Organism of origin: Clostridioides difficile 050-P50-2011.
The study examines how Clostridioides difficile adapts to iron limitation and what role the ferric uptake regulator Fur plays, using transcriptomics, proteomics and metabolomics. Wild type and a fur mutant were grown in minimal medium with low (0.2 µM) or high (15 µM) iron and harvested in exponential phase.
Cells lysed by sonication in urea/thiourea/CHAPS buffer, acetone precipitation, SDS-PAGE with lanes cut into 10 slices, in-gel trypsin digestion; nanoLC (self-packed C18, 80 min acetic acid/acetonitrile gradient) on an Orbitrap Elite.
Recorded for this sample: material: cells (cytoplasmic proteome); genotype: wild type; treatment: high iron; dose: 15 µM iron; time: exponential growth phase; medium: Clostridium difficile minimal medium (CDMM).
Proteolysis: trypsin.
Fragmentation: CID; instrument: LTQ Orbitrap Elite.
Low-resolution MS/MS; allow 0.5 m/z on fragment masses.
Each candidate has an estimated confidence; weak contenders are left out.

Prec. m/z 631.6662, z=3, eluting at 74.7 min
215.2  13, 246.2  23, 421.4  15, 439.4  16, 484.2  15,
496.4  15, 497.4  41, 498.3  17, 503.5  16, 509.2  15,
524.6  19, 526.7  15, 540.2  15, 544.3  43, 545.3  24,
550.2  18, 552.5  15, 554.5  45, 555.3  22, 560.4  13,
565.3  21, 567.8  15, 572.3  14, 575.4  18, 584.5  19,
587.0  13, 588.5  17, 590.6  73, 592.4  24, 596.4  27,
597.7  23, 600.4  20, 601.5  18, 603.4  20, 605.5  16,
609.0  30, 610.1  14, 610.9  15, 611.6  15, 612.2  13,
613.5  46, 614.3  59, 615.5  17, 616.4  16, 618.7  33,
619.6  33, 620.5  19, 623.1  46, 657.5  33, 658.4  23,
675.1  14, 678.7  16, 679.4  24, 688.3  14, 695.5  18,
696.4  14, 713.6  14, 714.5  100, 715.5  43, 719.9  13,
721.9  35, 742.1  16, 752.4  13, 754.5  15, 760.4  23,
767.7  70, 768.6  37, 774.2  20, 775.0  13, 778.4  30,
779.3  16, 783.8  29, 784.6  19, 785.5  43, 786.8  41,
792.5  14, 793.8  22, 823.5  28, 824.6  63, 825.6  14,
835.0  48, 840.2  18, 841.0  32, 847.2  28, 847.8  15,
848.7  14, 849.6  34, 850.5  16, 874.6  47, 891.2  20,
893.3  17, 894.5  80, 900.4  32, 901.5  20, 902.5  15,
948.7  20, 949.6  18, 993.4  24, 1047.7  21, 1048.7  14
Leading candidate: IVN[Deamidated]M[Oxidation]NYAAVDAGINALVK
Estimated confidence: about even, 50%
Could also be: IVNM[Oxidation]N[Deamidated]YAAVDAGINALVK (about even, 45%)
The doubt is over which residue is modified.
Observed mass: 1891.977 Da
Fragment ions, assuming the first:
246.2,y2+ +VK
544.3,y5+ +NAL
657.5,y6+ +I
714.5,y7+ +G
785.5,y8+ +A
900.4,y9+ +D
783.8,y15++
841.0,y16++ +N[Deamidated]
752.4,b6+
823.5,b7+ +A
894.5,b8+ +A
993.4,b9+ +V
497.4,b9++
590.6,b11++ +DA
618.7,b12++ +G
824.6,b16++
715.5,y7+ isotope
901.5,y9+ isotope